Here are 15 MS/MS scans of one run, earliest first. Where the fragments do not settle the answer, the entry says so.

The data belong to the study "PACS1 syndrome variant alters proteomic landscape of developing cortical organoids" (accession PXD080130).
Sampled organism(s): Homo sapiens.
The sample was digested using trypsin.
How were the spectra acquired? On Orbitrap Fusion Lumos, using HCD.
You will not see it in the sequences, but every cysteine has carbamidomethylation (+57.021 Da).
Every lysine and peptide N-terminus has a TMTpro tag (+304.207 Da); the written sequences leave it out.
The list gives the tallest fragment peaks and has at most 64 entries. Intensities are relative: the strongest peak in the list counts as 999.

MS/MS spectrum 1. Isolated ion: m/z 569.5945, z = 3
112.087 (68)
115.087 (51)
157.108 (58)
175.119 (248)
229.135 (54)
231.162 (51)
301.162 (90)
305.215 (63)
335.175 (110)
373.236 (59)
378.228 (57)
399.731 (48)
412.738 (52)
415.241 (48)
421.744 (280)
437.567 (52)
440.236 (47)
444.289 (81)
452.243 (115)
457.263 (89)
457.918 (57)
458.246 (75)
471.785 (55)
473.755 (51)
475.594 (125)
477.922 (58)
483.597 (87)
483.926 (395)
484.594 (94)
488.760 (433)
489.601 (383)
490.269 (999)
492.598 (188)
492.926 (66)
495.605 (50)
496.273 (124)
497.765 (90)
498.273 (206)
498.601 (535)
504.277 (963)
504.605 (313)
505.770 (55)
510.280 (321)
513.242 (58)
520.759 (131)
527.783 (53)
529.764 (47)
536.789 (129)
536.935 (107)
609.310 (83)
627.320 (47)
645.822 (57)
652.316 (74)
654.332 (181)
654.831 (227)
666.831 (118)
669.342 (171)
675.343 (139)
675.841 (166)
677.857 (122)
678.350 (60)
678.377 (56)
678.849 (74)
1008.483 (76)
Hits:
1. RPNTS(+79.97)PDRGS(+79.97)R	moderate, 75%
2. RPNT(+79.97)SPDRGS(+79.97)R	very low, 20%
Taxon: Homo sapiens
Neutral mass: 1705.762 Da
Peaks accounted for for the leading candidate: 112.09 is imm. R-NH3, 157.11 is y1-H2O, 175.12 is y1, 229.14 is y4-H3PO4^2, 231.16 is b1^2, 301.16 is y3-H3PO4, 305.22 is whole tag, 335.18 is y6-H3PO4^2, 378.23 is b4-H2O^2, 421.74 is b5-H3PO4^2, 457.26 is y4-H3PO4, 527.78 is b7-H3PO4^2, 536.94 is precursor-H3PO4^3, 645.82 is b8-H2O^2, 654.83 is b8^2, 669.34 is y6-H3PO4

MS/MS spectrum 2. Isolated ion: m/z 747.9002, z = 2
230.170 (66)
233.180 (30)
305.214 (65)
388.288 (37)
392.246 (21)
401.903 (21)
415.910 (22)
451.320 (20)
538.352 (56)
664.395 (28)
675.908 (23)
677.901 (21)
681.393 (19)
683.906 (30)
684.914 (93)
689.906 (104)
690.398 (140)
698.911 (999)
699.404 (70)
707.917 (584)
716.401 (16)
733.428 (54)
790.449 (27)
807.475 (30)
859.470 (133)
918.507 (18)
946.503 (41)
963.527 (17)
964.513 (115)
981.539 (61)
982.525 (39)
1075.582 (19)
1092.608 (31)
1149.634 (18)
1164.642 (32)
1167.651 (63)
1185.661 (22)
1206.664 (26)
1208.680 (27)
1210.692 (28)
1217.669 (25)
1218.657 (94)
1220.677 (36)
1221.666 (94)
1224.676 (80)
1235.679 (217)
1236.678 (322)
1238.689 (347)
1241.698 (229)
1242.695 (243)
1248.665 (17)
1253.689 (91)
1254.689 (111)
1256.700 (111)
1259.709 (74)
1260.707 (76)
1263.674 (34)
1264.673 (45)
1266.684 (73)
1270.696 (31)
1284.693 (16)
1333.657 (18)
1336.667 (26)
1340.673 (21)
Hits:
1. SGQRGS(+79.97)SK	very high, 98%
Mods: phosphorylation on S6
Precursor mass error: +0.7 ppm
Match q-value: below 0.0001
Taxon: Homo sapiens
Neutral mass: 1493.786 Da
Peaks accounted for: 305.21 is whole tag, 392.25 is b1, 451.32 is y1, 538.35 is y2, 664.40 is y4-H3PO4, 698.91 is precursor-H3PO4^2, 716.40 is b4-NH3, 733.43 is b4, 790.45 is b5, 859.47 is b6-H3PO4, 946.50 is b7-H3PO4

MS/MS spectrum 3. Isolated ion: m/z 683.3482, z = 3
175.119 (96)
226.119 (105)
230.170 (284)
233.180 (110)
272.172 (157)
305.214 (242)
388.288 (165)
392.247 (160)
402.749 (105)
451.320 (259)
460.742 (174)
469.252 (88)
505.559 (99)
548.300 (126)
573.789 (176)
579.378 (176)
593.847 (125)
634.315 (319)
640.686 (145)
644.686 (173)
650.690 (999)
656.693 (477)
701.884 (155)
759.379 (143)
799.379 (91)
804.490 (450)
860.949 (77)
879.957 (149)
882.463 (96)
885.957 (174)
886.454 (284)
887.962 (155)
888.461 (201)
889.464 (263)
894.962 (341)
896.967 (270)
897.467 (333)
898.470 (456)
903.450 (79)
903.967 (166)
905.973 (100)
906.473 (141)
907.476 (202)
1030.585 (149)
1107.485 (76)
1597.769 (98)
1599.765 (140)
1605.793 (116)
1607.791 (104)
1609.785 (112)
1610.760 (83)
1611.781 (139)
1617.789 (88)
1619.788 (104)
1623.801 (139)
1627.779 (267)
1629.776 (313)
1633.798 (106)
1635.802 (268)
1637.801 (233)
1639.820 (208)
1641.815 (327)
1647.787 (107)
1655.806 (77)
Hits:
1. SSS(+79.97)SERPEPQQK	low, 60%
2. SS(+79.97)SSERPEPQQK	very low, 30%
Taxon: Homo sapiens
Neutral mass: 2047.023 Da
Peaks accounted for for the leading candidate: 305.21 is whole tag, 392.25 is b1, 402.75 is y4^2, 451.32 is y1, 460.74 is b6-H3PO4^2, 548.30 is b3-H3PO4, 573.79 is b8-H3PO4^2, 579.38 is y2, 593.85 is y7^2, 650.69 is precursor-H3PO4^3, 701.88 is y9^2, 804.49 is y4, 1030.59 is y6

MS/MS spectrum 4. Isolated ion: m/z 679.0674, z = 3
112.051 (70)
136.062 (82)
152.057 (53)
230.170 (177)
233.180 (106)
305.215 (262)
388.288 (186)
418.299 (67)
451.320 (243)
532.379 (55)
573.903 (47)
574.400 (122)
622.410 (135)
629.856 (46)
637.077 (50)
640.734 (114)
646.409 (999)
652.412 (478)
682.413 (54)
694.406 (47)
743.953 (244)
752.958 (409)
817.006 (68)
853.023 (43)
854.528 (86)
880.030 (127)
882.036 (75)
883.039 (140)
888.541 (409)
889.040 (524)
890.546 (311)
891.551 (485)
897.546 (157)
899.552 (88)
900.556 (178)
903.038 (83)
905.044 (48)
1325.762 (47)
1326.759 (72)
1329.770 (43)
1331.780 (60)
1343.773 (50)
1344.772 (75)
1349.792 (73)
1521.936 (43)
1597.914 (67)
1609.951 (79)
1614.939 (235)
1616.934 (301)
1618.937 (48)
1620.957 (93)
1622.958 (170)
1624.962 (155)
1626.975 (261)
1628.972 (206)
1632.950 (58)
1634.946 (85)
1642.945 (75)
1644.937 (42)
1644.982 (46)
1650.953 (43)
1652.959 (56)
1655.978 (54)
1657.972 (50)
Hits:
1. LRPAKS(+79.97)QDK	very high, 99%
Mods: phosphorylation on S6
Precursor mass error: -0.2 ppm
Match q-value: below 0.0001
Taxon: Homo sapiens
Neutral mass: 2034.180 Da
Peaks accounted for: 305.22 is whole tag, 418.30 is b1, 451.32 is y1, 574.40 is b2, 622.41 is b6-H3PO4^2, 646.41 is precursor-H3PO4^3, 682.41 is y7-H3PO4^2, 694.41 is y3, 743.95 is b8-H3PO4^2

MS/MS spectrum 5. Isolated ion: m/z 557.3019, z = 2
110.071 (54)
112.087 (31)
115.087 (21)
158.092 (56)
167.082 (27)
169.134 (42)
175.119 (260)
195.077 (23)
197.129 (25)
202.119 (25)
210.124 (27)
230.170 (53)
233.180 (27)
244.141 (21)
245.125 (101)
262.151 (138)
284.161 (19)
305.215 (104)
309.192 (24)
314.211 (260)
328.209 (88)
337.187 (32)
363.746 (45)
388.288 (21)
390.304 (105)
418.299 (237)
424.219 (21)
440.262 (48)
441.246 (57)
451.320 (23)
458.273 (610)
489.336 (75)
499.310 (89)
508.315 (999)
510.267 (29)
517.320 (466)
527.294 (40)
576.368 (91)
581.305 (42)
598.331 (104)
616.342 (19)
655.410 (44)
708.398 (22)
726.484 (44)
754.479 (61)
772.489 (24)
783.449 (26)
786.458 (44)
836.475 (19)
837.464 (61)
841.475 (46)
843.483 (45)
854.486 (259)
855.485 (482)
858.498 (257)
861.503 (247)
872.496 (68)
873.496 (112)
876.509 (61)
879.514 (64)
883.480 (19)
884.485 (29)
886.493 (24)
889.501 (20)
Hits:
1. IAS(+79.97)PVSR	very high, 99%
Mods: phosphorylation on S3
Precursor mass error: -2.1 ppm
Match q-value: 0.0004
Taxon: Homo sapiens
Neutral mass: 1112.589 Da
Peaks accounted for: 112.09 is imm. R-NH3, 158.09 is y1-NH3, 169.13 is internal-PV-CO, 175.12 is y1, 197.13 is internal-PV, 244.14 is y2-H2O, 245.13 is y2-NH3, 262.15 is y2, 284.16 is internal-PVS, 305.22 is whole tag, 390.30 is a1, 418.30 is b1, 440.26 is y4-H2O, 441.25 is y4-NH3, 458.27 is y4, 489.34 is b2, 508.32 is precursor-H3PO4^2, 527.29 is y5-H3PO4, 598.33 is y6-H3PO4, 655.41 is b4-H3PO4, 754.48 is b5-H3PO4

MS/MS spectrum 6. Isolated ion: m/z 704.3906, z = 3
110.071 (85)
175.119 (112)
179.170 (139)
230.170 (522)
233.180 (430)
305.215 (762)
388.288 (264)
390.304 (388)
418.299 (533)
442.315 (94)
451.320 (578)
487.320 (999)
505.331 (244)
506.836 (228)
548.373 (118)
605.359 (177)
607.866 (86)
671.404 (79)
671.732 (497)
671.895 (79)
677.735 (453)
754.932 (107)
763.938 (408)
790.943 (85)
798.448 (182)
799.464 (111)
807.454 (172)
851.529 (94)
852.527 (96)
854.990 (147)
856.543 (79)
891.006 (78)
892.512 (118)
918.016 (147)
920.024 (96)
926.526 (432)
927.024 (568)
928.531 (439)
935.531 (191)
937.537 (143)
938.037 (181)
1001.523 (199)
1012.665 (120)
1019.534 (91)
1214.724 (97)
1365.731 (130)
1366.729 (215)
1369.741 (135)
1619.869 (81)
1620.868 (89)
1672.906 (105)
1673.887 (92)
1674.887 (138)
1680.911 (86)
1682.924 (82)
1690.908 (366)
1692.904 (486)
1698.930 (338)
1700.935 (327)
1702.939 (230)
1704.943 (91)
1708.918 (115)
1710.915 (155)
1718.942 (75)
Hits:
1. ISPS(+79.97)QSDEKK	low, 60%
2. IS(+79.97)PSQSDEKK	very low, 35%
Taxon: Homo sapiens
Neutral mass: 2110.150 Da
Peaks accounted for for the leading candidate: 305.22 is whole tag, 390.30 is a1, 418.30 is b1, 442.32 is y2^2, 451.32 is y1, 487.32 is b2-H2O, 505.33 is b2, 506.84 is y3^2, 607.87 is y5^2, 671.40 is b4-H3PO4, 671.73 is precursor-H3PO4^3, 671.90 is y6^2, 754.93 is y8-H3PO4^2, 798.45 is y9-H3PO4^2, 799.46 is b5-H3PO4, 1001.52 is b7-H3PO4, 1012.67 is y3, 1214.72 is y5

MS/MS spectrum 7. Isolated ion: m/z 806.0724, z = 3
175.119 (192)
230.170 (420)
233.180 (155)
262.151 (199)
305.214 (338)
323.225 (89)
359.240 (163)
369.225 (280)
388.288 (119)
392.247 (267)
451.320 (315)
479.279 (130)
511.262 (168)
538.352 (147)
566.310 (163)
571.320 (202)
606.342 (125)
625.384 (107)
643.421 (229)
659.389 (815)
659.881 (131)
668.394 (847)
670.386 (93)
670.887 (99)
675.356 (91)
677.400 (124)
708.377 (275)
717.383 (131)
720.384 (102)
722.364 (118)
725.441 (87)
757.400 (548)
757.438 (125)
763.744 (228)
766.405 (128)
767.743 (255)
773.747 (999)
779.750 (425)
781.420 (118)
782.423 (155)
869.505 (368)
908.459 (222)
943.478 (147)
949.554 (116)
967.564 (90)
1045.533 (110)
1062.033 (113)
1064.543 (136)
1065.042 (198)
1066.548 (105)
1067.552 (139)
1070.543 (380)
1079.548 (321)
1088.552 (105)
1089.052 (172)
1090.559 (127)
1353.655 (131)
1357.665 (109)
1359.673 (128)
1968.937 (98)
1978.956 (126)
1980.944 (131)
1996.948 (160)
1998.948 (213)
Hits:
1. SSSS(+79.97)SQESLNRPFSSK	low, 55%
2. SSSSS(+79.97)QESLNRPFSSK	very low, 30%
Taxon: Homo sapiens
Neutral mass: 2415.195 Da
Peaks accounted for for the leading candidate: 305.21 is whole tag, 392.25 is b1, 451.32 is y1, 479.28 is b2, 538.35 is y2, 566.31 is b3, 625.38 is y3, 670.39 is y9^2, 670.89 is y9^2+i, 722.36 is b5-H3PO4, 869.51 is y5

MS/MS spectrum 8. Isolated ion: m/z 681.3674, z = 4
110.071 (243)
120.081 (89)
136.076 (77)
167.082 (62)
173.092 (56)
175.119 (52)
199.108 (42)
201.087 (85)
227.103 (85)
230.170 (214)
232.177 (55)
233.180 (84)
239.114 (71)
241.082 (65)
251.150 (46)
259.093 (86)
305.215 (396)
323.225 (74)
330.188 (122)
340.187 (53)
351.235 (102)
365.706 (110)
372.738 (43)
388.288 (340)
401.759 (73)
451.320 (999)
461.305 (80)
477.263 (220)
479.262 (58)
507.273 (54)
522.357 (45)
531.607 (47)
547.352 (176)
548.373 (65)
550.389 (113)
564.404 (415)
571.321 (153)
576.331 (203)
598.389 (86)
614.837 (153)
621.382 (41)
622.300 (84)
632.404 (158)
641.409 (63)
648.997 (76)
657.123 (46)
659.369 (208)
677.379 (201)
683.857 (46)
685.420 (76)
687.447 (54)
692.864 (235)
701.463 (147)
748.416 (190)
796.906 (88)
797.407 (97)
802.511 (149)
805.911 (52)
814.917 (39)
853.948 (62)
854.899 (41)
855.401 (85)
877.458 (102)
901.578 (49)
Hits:
1. SDDSKSSS(+79.97)PELVTHLK	moderate, 80%
2. SDDSKSS(+79.97)SPELVTHLK	very low, 15%
Taxon: Homo sapiens
Neutral mass: 2721.440 Da
Peaks accounted for for the leading candidate: 110.07 is imm. H, 305.22 is whole tag, 340.19 is internal-PEL, 351.24 is y3^2, 401.76 is y4^2, 451.32 is y1, 507.27 is b2, 564.40 is y2, 571.32 is b5^2, 614.84 is b6^2, 622.30 is b3, 692.86 is b8-H3PO4^2, 701.46 is y3, 802.51 is y4, 805.91 is b10-H3PO4^2, 854.90 is b10^2, 901.58 is y5

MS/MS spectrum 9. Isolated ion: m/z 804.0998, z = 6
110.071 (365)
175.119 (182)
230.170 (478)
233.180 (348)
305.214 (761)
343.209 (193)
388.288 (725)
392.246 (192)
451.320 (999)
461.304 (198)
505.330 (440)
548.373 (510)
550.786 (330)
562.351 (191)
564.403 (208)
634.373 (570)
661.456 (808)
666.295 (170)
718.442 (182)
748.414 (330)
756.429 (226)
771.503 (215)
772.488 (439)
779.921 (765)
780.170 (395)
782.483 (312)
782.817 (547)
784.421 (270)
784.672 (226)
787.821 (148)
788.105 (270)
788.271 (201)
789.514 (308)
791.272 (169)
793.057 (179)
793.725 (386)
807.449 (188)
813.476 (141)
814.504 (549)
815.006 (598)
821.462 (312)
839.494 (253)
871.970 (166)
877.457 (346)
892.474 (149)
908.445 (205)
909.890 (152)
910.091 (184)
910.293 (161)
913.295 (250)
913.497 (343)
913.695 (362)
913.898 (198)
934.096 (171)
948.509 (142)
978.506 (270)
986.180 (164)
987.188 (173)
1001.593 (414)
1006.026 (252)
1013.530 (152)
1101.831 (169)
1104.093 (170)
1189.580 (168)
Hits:
1. SLENETLNKEEDCHS(+79.97)PTSKPPKPDQPLK	moderate, 80%
2. SLENETLNKEEDCHSPTS(+79.97)KPPKPDQPLK	very low, 10%
3. SLENETLNKEEDCHSPT(+79.97)SKPPKPDQPLK	very low, 10%
Taxon: Homo sapiens
Neutral mass: 4818.555 Da
Peaks accounted for for the leading candidate: 110.07 is imm. H, 305.21 is whole tag, 392.25 is b1, 451.32 is y1, 505.33 is b2, 564.40 is y2, 634.37 is b3, 661.46 is y3, 718.44 is internal-PTSK, 748.41 is b4, 771.50 is y4-H2O, 772.49 is y4-NH3, 782.48 is y13^3, 782.82 is y13^3+i, 789.51 is y4, 814.50 is y9^2, 815.01 is y9^2+i, 839.49 is internal-PPKPD, 877.46 is b5, 948.51 is b11^2, 978.51 is b6, 1001.59 is y6, 1006.03 is b12^2

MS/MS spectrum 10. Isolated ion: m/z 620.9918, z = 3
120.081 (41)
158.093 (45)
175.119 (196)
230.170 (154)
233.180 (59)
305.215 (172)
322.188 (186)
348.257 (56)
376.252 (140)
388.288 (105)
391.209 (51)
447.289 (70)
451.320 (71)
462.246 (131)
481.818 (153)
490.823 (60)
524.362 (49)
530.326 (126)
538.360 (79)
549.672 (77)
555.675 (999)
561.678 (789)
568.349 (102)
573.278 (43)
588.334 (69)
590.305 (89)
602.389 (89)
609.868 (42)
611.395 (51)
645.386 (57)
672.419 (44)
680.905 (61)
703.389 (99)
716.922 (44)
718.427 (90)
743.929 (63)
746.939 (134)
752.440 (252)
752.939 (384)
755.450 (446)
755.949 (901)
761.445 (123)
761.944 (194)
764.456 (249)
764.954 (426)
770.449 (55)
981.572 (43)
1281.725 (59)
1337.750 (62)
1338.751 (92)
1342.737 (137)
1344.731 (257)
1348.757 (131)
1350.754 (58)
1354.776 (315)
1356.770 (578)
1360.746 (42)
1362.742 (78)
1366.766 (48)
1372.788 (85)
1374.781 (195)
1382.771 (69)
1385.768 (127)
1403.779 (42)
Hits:
1. AAT(+79.97)KIQAS(+79.97)FR	very high, 99%
Mods: phosphorylation on T3 and phosphorylation on S8
Precursor mass error: -1.1 ppm
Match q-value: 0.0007
Taxon: Homo sapiens
Neutral mass: 1859.954 Da
Peaks accounted for: 120.08 is imm. F, 158.09 is y1-NH3, 175.12 is y1, 305.22 is whole tag, 322.19 is y2, 348.26 is a1, 376.25 is b1, 391.21 is y3-H3PO4, 447.29 is b2, 462.25 is y4-H3PO4, 481.82 is b4-H3PO4^2, 530.33 is b3-H3PO4, 538.36 is b5-H3PO4^2, 568.35 is y7-H3PO4^2, 588.33 is precursor-H3PO4^3, 590.31 is y5-H3PO4, 602.39 is b6-H3PO4^2, 703.39 is y6-H3PO4, 1354.78 is b7-H2O, 1372.79 is b7

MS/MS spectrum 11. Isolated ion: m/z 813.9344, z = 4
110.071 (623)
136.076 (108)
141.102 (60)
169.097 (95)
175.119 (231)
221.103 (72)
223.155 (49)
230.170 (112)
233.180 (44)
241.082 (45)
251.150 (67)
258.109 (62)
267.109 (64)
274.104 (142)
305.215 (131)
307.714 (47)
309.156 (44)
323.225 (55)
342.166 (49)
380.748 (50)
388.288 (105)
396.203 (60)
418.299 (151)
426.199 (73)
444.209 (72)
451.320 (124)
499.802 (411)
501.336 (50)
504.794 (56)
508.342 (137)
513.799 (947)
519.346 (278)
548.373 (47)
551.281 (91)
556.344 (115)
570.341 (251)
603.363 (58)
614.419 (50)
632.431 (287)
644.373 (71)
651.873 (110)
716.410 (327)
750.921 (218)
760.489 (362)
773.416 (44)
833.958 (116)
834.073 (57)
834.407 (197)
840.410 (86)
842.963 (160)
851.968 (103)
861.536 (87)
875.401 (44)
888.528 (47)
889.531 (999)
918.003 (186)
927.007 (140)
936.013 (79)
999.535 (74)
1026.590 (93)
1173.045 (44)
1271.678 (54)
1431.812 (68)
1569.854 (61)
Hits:
1. LTIQEHLYPAPSS(+79.97)PEKEQLLDR	very high, 98%
Mods: phosphorylation on S13
Precursor mass error: -0.1 ppm
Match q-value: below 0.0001
Taxon: Homo sapiens
Neutral mass: 3251.708 Da
Peaks accounted for: 110.07 is imm. H, 136.08 is imm. Y, 141.10 is internal-PA-CO, 169.10 is internal-PA, 175.12 is y1, 223.16 is internal-HL-CO, 251.15 is internal-HL, 258.11 is internal-QE, 267.11 is internal-EH, 305.22 is whole tag, 418.30 is b1, 501.34 is b2-H2O, 504.79 is b6-H2O^2, 513.80 is b6^2, 519.35 is b2, 570.34 is b7^2, 603.36 is y7^2, 614.42 is b3-H2O, 632.43 is b3, 644.37 is y5, 651.87 is b8^2, 716.41 is y9^2, 750.92 is y10-H3PO4^2, 760.49 is b4, 773.42 is y6, 842.96 is y12-H3PO4^2, 861.54 is a5, 889.53 is b5, 927.01 is y14-H3PO4^2, 1026.59 is b6, 1431.81 is y9

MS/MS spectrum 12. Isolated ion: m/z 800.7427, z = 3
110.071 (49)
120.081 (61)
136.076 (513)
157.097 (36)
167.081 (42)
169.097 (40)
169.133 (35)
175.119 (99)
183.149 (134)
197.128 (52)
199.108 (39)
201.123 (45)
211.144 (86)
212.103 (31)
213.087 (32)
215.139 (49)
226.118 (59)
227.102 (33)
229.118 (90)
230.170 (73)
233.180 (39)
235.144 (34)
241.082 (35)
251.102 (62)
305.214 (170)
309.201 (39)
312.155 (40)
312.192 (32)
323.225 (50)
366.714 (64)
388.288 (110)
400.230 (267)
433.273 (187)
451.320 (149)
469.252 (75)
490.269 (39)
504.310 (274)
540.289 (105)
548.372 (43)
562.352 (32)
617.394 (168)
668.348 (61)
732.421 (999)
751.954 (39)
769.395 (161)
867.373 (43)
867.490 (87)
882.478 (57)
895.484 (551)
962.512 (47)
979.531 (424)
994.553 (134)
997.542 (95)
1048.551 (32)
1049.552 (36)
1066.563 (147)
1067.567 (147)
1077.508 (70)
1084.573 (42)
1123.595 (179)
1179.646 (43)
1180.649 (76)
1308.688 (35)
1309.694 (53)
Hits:
1. QALDYVELSPLTQAS(+79.97)PQR	very high, 99%
Mods: phosphorylation on S15
Precursor mass error: +0.2 ppm
Taxon: Homo sapiens
Neutral mass: 2399.206 Da
Peaks accounted for: 136.08 is imm. Y, 175.12 is y1, 183.15 is internal-PL-CO, 197.13 is internal-LT-H2O, 201.12 is internal-LS, 211.14 is internal-PL, 215.14 is internal-LT, 226.12 is internal-PQ, 229.12 is internal-LD, 305.21 is whole tag, 312.19 is internal-PLT, 400.23 is y3, 433.27 is b1, 469.25 is y4-H3PO4, 490.27 is y9-H3PO4^2, 504.31 is b2, 540.29 is y5-H3PO4, 617.39 is b3, 668.35 is y6-H3PO4, 732.42 is b4, 769.40 is y7-H3PO4, 867.37 is y7, 867.49 is a5, 882.48 is y8-H3PO4, 895.48 is b5, 979.53 is y9-H3PO4, 994.55 is b6, 1066.56 is y10-H3PO4, 1067.57 is y10-H3PO4+i, 1077.51 is y9, 1123.60 is b7, 1179.65 is y11-H3PO4, 1308.69 is y12-H3PO4, 1309.69 is y12-H3PO4+i

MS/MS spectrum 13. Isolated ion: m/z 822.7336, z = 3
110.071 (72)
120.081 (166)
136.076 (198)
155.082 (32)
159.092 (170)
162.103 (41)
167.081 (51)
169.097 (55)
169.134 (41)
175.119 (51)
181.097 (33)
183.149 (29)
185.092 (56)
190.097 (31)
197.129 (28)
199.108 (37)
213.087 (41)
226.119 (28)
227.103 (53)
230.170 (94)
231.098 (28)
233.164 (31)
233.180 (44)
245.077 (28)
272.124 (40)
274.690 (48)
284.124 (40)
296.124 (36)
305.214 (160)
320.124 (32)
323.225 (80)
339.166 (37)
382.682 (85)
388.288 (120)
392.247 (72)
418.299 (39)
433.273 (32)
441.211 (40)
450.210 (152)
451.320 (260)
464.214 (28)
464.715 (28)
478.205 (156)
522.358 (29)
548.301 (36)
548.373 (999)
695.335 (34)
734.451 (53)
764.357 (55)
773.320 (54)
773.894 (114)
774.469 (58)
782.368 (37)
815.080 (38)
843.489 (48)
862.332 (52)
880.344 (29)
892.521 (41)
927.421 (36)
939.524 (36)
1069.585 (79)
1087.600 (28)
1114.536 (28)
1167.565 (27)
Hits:
1. SSS(+79.97)M(+15.99)SYVDGFIGTWPK	low, 50%
2. SS(+79.97)SM(+15.99)SYVDGFIGTWPK	low, 40%
3. SSSM(+15.99)S(+79.97)YVDGFIGTWPK	very low, 5%
Taxon: Homo sapiens
Neutral mass: 2465.179 Da
Peaks accounted for for the leading candidate: 120.08 is imm. F, 136.08 is imm. Y, 159.09 is imm. W, 272.12 is internal-VDG, 274.69 is y2^2, 305.21 is whole tag, 320.12 is internal-DGF, 392.25 is b1, 451.32 is y1, 548.30 is b3-H3PO4, 548.37 is y2, 695.34 is b4-H3PO4, 734.45 is y3, 782.37 is b5-H3PO4, 862.33 is b5-H2O, 880.34 is b5, 892.52 is y5

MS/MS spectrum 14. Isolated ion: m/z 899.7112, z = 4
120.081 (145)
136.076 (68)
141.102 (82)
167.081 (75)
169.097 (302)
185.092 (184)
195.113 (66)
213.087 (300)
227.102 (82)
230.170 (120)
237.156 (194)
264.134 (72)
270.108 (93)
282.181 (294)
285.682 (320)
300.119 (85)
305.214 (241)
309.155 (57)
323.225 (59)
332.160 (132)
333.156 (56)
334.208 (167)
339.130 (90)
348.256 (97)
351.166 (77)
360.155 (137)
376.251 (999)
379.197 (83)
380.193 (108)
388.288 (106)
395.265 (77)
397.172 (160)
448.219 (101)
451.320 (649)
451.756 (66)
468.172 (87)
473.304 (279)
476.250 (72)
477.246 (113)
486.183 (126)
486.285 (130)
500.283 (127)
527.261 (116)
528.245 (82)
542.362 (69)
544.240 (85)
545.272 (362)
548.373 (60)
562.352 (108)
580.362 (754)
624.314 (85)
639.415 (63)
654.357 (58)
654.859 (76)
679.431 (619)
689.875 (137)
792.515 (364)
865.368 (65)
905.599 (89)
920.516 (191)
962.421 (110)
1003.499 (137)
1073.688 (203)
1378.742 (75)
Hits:
1. APPPPSS(+79.97)PPPGGAPDGSEPSPDFPALLVEK	low, 60%
2. APPPPS(+79.97)SPPPGGAPDGSEPSPDFPALLVEK	very low, 20%
Taxon: Homo sapiens
Neutral mass: 3594.816 Da
Peaks accounted for for the leading candidate: 120.08 is imm. F, 141.10 is internal-AP-CO, 167.08 is internal-PS-H2O, 169.10 is internal-AP, 185.09 is internal-PS, 195.11 is internal-PP, 213.09 is internal-PD, 227.10 is internal-EP, 270.11 is internal-PDG, 282.18 is internal-PAL, 300.12 is internal-SPD, 305.21 is whole tag, 309.16 is internal-PPGG, 348.26 is a1, 360.16 is internal-PDF, 376.25 is b1, 379.20 is internal-PPPS, 380.19 is internal-PPGGA, 395.27 is internal-PALL, 397.17 is internal-PSPD, 451.32 is y1, 473.30 is b2, 476.25 is internal-PPPPS, 477.25 is internal-PPPGGA, 486.18 is internal-PDGSE, 528.25 is internal-PDFPA, 542.36 is a3, 544.24 is internal-PSPDF, 562.35 is y2-H2O, 580.36 is y2, 679.43 is y3, 792.52 is y4, 905.60 is y5, 920.52 is b7-H3PO4, 1073.69 is y7

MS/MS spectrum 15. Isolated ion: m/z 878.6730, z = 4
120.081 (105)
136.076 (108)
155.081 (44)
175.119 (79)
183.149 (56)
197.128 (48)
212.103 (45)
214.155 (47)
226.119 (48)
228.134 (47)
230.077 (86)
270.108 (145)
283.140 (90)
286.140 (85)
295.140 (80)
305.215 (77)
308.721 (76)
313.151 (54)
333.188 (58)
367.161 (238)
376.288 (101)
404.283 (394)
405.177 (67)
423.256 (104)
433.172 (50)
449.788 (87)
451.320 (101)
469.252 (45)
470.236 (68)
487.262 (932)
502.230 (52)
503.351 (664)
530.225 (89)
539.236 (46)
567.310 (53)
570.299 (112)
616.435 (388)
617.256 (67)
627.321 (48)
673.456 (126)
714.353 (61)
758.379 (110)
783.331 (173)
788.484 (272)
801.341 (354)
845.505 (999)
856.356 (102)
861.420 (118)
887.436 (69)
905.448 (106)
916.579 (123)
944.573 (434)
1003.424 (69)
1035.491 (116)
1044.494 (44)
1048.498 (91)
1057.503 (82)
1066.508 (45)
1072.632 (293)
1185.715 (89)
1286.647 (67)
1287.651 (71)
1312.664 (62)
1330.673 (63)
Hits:
1. VVLGDGVQLPPGDYSTT(+79.97)PGGTLFSTT(+79.97)PGGTR	low, 50%
2. VVLGDGVQLPPGDY(+79.97)STTPGGTLFSTT(+79.97)PGGTR	very low, 15%
3. VVLGDGVQLPPGDYS(+79.97)TTPGGTLFSTT(+79.97)PGGTR	very low, 10%
4. VVLGDGVQLPPGDYST(+79.97)TPGGTLFSTT(+79.97)PGGTR	very low, 10%
Taxon: Homo sapiens
Neutral mass: 3510.663 Da
Peaks accounted for for the leading candidate: 120.08 is imm. F, 136.08 is imm. Y, 155.08 is internal-PG, 175.12 is y1, 212.10 is internal-PGG, 228.13 is internal-VQ, 230.08 is internal-GDG, 270.11 is internal-PGD, 286.14 is internal-LGD, 305.22 is whole tag, 313.15 is internal-PGGT, 333.19 is y3, 367.16 is internal-PPGD, 376.29 is a1, 404.28 is b1, 433.17 is internal-PGDY, 469.25 is y5-H2O, 470.24 is y5-NH3, 487.26 is y5, 503.35 is b2, 530.23 is internal-PPGDY, 570.30 is y6-H3PO4, 616.44 is b3, 617.26 is internal-PPGDYS, 673.46 is b4, 758.38 is y8-H3PO4, 788.48 is b5, 845.51 is b6, 856.36 is y8, 905.45 is y9-H3PO4, 916.58 is a7, 944.57 is b7, 1003.42 is y9, 1072.63 is b8, 1185.72 is b9, 1330.67 is y14-H3PO4